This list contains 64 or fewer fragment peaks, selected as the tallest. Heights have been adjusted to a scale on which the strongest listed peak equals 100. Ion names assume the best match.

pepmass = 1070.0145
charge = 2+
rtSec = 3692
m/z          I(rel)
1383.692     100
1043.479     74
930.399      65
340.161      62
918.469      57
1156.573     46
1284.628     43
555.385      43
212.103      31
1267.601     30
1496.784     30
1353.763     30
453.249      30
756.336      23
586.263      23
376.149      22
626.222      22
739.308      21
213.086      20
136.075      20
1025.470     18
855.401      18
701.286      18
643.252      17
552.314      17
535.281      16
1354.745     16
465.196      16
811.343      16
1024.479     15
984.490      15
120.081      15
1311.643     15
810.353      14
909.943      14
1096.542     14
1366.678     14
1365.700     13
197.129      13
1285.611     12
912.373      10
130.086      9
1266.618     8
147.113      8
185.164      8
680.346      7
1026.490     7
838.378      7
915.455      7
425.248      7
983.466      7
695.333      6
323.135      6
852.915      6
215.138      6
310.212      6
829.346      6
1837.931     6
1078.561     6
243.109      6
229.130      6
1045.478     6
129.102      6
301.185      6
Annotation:
m/z 586.263: y5
m/z 701.286: y6 +D
m/z 829.346: y7 +Q
m/z 930.399: y8 +T
m/z 1043.479: y9 +L
m/z 1156.573: y10 +I
m/z 1284.628: y11 +Q
m/z 1383.692: y12 +V
m/z 1496.784: y13 +I
m/z 918.469: y16++ +PNQ
m/z 643.252: b6
m/z 756.336: b7 +I
m/z 855.401: b8 +V
m/z 983.466: b9 +Q
m/z 1096.542: b10 +I
m/z 811.343: y7-H2O
m/z 912.373: y8-H2O
m/z 1025.470: y9-H2O
m/z 1266.618: y11-H2O
m/z 1267.601: y11-NH3
m/z 1365.700: y12-H2O
m/z 1366.678: y12-NH3
m/z 909.943: y16-NH3++
m/z 626.222: b6-NH3
m/z 739.308: b7-NH3
m/z 838.378: b8-NH3
m/z 197.129: internal LT-H2O
m/z 212.103: internal PN
m/z 215.138: internal LT
m/z 243.109: internal NQ
m/z 340.161: internal PNQ
m/z 552.314: internal PNQIV
Top hit: GDMPNQIVQILTQDHGMEL (almost certain)
PTMs: none
Elemental formula: C90H147N25O31S2
Bonds covered: 10 of 18
Source protein: RNA 5'-monophosphate methyltransferase (BCDIN3D, Q7Z5W3)
Neutral mass: 2138.014 Da
Order not fixed by the main ion series: G1-M3, P4-Q6, H15-L19

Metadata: Derived from Homo sapiens. Ions fragmented via HCD.